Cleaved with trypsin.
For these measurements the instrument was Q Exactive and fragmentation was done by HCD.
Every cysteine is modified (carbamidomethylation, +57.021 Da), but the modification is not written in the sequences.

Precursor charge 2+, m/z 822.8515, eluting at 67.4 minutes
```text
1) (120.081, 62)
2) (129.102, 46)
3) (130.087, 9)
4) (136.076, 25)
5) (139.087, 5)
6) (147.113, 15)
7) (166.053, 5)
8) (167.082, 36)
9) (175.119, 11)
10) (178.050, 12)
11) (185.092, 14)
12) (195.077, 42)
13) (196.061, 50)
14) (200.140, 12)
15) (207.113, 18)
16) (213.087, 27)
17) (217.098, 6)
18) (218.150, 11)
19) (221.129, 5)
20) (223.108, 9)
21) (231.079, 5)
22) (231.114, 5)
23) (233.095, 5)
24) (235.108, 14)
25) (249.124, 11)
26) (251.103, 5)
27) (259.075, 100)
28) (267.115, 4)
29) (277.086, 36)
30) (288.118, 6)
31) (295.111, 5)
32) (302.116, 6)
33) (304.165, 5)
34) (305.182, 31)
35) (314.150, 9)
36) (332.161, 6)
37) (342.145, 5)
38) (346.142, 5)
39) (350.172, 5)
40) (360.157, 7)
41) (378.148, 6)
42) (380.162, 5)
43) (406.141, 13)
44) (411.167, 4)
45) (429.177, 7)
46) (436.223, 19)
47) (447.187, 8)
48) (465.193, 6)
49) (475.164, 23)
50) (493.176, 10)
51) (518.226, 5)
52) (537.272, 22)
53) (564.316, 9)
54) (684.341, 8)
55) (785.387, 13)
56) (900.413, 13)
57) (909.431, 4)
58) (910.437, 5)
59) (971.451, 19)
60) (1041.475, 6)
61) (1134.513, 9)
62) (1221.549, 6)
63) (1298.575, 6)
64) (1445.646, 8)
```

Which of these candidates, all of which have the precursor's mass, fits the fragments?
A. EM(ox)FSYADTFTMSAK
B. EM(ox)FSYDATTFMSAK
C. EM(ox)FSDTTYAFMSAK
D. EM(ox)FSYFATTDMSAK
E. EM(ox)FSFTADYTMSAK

Option: A; peptide: EM(ox)FSYADTFTMSAK.

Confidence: 0.99
Assignments:
imm F 120.081
y1-H2O 129.102
y1-NH3 130.087
imm Y 136.076
y1 147.113
y2-H2O 200.140
FS-CO internal 207.113
b2-CH4SO 213.087
FS-H2O internal 217.098
y2 218.150
TF-CO internal 221.129
SY-CO internal 223.108
TF-H2O internal 231.114
TM internal 233.095
FS internal 235.108
TF internal 249.124
SY internal 251.103
b2-H2O 259.075
M(ox)F-CO internal 267.115
b2 277.086
ADT internal 288.118
M(ox)F internal 295.111
y3 305.182
TFT-H2O internal 332.161
TFT internal 350.172
b3-CH4SO 360.157
FTM internal 380.162
b3-H2O 406.141
y4 436.223
b4-CH4SO 447.187
b4-H2O 493.176
y5 537.272
y6 684.341
y7 785.387
y8 900.413
y9 971.451
y10 1134.513
y11 1221.549